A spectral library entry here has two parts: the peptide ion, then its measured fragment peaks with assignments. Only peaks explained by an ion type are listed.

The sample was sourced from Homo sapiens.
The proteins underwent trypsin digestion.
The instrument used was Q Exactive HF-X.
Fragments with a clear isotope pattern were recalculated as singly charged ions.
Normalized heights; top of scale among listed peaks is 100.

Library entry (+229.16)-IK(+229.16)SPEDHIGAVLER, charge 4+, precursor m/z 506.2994
110.071 38 (Imm-H);
175.119 12 (y1);
230.170 42 (tag ion);
315.259 8 (a1);
343.254 27 (b1);
400.217 4 (y3-NH3);
644.372 41 (y6);
757.456 9 (y7);
787.544 6 (b3);
1013.639 13 (b5);
1128.666 100 (b6);
1237.729 20 (a7);
1247.713 5 (b7-H2O);
1265.725 19 (b7)
Estimated confidence: secure, 99%